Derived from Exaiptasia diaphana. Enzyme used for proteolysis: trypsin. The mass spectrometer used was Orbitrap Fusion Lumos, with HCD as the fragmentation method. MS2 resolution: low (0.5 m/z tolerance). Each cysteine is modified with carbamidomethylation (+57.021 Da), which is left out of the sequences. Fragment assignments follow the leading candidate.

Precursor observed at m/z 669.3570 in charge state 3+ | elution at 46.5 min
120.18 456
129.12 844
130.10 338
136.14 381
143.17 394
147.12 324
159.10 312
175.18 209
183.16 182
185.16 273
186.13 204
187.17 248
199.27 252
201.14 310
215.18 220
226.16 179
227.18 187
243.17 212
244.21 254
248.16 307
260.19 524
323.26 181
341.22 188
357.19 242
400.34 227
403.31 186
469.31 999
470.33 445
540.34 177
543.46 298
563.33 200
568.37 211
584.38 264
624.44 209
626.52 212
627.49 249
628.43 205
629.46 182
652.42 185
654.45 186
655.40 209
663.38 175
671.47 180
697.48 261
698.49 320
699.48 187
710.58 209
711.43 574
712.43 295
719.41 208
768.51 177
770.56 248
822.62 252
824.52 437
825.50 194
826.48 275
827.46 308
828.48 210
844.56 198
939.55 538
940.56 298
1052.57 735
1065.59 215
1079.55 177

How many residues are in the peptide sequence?
Number of residues: 18.

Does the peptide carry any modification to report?
No.

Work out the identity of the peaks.
147.12 [y(1) +K], 248.16 [y(2) +T], 624.44 [y(5) +NYV], 711.43 [y(6) +S], 824.52 [y(7) +L], 939.55 [y(8) +D], 655.40 [y(12)²⁺], 357.19 [b(3) +VKE], 584.38 [b(5) +NL], 697.48 [b(6) +L], 129.12 [y(1)-H2O], 768.51 [b(7) or y(14)²⁺], 663.38 [parent-H2O³⁺], 136.14 [Imm-Y], 712.43 [y(6) M+1], 940.56 [y(8) M+1]

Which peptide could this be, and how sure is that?
VKENLLANGQDLSNYVTK
ID confidence: 99%
Not ruled out: none found

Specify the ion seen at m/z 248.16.
m/z 248.16, ion y(2), the last 2 residues (TK), charge 1+.

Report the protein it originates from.
V-type proton ATPase subunit C (A0A913XYD3), residues 85 to 102.

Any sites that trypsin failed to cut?
Missed cleavage count: 1; located after K2.